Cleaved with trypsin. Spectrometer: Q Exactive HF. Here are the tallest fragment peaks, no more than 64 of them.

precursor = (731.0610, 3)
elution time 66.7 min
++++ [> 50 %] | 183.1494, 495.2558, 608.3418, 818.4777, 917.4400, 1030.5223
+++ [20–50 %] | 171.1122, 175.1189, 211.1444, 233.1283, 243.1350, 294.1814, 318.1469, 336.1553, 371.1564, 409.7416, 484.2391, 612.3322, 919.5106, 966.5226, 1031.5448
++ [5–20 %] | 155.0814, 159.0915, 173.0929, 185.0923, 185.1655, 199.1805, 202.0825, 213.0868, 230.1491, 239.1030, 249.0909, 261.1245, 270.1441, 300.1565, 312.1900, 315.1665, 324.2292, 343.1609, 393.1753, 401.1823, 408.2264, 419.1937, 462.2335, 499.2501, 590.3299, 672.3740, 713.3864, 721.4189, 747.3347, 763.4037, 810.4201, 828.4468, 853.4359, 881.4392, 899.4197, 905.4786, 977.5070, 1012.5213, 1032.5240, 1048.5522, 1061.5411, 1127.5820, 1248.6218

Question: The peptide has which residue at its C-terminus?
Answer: Lysine, i.e. K.

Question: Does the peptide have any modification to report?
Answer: Yes, modified as follows: oxidation on M3.

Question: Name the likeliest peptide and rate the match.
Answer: GLM[+15.9949]TKPSGEIIETPIISNFK [99%]

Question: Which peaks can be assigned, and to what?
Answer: y2 = 294.18, y3 = 408.23, y4 = 495.26, y5 = 608.34, y6 = 721.42, y7 = 818.48, y7^2 = 409.74, y8 = 919.51, y9 = 1048.55, b2 = 171.11, b3 = 318.15, b4 = 419.19, b9 = 917.44, b10 = 1030.52, y5-H2O = 590.33, y9-NH3 = 1031.54, b4-H2O = 401.18, b9-CH4SO = 853.44, b9-H2O = 899.42, b10-CH4SO = 966.52, b10-H2O = 1012.52, int. PI-CO = 183.15, int. PS = 185.09, int. SN = 202.08, int. PI = 211.14, int. TK = 230.15, int. EI = 243.14, int. M[+15.9949]T = 249.09, int. LM[+15.9949] = 261.12, int. GEI = 300.16, int. TPI = 312.19, int. ISN = 315.17, int. PII = 324.23, int. PSGE = 371.16, int. ISNF = 462.23, int. PSGEI = 484.24, int. PIISNF = 672.37

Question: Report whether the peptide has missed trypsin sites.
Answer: None.

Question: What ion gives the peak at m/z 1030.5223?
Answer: The signal at m/z 1030.5223 corresponds to b10, namely the first 10 residues (GLMTKPSGEI), charge 1+.

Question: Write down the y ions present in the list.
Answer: y2, y3, y4, y5, y6, y7, y8 and y9.